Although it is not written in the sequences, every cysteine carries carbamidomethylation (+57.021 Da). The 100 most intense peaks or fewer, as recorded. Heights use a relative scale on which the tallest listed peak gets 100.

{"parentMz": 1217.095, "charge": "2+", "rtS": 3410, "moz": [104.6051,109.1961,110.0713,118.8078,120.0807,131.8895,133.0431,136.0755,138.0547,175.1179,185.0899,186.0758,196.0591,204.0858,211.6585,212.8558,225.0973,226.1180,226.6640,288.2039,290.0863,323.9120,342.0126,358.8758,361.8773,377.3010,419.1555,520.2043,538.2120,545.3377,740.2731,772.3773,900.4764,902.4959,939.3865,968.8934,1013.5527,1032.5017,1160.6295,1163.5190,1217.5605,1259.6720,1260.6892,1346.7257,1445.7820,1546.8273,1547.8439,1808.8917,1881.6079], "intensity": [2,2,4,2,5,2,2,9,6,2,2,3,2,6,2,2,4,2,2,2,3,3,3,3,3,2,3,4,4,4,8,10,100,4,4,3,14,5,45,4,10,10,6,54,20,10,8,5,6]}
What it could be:
1. YGSETSDFTVSVFIPEEELRK: 90%
Mods: none | Chemical formula: C109H165N25O38 | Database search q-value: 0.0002 | Organism: Mus musculus | Observed mass: 2432.175 Da
Fragment ions: 900.48 is y7, 1346.73 is y11, 1160.63 is y9, 1445.78 is y12, 1013.55 is y8, 1546.83 is y13, 1259.67 is y10, 136.08 is Imm-Y, 1547.84 is y13+i, 740.27 is b7, 120.08 is Imm-F, 538.21 is b5, 545.34 is y4, 520.20 is b5-H2O, 419.16 is b4-H2O

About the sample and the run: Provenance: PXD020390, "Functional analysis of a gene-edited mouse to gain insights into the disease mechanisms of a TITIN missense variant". In terms of species, the sample is from Mus musculus. The study characterises a CRISPR-edited mouse carrying the titin A178D missense variant, which is linked to non-compaction and dilated cardiomyopathy, to find the disease mechanism. Unsupervised proteomics compared hearts from wild-type and homozygous A178D littermates, with the myofilament and cytoplasmic protein fractions analysed separately. Conditions of this sample: material: heart. The digest was prepared with trypsin. These spectra were measured on Q Exactive.